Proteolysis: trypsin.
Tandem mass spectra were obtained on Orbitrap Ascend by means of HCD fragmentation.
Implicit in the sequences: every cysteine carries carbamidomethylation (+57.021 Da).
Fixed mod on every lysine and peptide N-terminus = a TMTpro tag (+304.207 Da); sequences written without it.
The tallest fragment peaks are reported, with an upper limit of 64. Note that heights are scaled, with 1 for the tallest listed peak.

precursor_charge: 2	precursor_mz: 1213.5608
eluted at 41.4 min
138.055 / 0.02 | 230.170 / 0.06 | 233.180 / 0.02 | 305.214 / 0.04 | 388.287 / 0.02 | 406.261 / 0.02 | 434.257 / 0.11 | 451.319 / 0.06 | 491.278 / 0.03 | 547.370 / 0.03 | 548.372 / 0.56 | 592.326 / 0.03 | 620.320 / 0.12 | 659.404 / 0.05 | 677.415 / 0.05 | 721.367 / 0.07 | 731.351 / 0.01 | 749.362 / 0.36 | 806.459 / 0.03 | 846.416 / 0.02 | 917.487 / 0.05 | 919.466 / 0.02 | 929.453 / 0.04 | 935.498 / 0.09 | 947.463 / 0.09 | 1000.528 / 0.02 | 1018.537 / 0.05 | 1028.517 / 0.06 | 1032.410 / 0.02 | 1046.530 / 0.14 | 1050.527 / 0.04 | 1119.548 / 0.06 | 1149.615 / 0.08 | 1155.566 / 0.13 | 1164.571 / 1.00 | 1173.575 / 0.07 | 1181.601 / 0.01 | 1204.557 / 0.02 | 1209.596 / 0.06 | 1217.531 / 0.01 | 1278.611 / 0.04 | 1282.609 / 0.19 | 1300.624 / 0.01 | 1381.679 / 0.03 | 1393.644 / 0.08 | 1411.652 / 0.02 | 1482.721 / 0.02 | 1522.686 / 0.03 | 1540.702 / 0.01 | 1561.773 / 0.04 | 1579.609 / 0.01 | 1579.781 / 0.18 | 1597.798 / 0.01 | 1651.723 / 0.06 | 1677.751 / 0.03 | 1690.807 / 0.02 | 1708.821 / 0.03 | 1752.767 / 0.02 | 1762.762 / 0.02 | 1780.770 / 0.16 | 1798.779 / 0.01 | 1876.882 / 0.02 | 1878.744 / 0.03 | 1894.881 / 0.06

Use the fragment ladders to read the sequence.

Precursor m/z = 1213.5608, charge = 2+, neutral mass = 2425.107 Da.

y ions in order from the C-terminus, measured from water plus a proton (19.018):
y1 451.319: +432.301 = K(+304.21)
y2 548.372: +97.053 = P
y3 677.415: +129.043 = E
y4 806.459: +129.044 = E
y5 935.498: +129.039 = E
y6 1050.527: +115.029 = D
y7 1217.531: +167.004 = S(+79.97)
y(n) 1677.751: +460.220 = residues left unassigned
Final y -> MH+: 748.36 = residues left unassigned

With a proton (1.007) as the starting point, the b ladder from the N-terminus reads:
b1 434.257: +433.250 = E with the terminal +304.21
b2 491.278: +57.021 = G
b3 620.320: +129.042 = E
b4 749.362: +129.042 = E
b5 846.416: +97.054 = P
b6 947.463: +101.047 = T
b7 1046.530: +99.067 = V
b8 1209.596: +163.066 = Y
b(n) 1878.744: +669.148 = residues left unassigned
What is left from the last b ion to MH+ less water: 529.36 = tentatively K(+304.21) + P, order unknown

Peptide match EGEEPTVYS[+79.9663]DEEEPK; calc. mass 2425.107 Da.

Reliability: very strong
Annotated peaks: 305.214 intact tag; 406.261 a(1); 434.257 b(1); 451.319 y(1); 491.278 b(2); 548.372 y(2); 592.326 a(3); 620.320 b(3); 659.404 y(3)-H2O; 677.415 y(3); 721.367 a(4); 731.351 b(4)-H2O; 749.362 b(4); 806.459 y(4); 846.416 b(5); 917.487 y(5)-H2O; 919.466 a(6); 929.453 b(6)-H2O; 935.498 y(5); 947.463 b(6); 1018.537 a(7); 1028.517 b(7)-H2O; 1046.530 b(7); 1050.527 y(6); 1119.548 y(7)-H3PO4; 1164.571 parent-H3PO4++; 1181.601 a(8); 1204.557 parent-H2O++; 1209.596 b(8); 1217.531 y(7); 1278.611 b(9)-H3PO4; 1282.609 y(8)-H3PO4; 1381.679 y(9)-H3PO4; 1393.644 b(10)-H3PO4; 1482.721 y(10)-H3PO4; 1522.686 b(11)-H3PO4; 1579.781 y(11)-H3PO4; 1651.723 b(12)-H3PO4; 1677.751 y(11); 1708.821 y(12)-H3PO4; 1780.770 b(13)-H3PO4; 1878.744 b(13); 1894.881 y(14)-H3PO4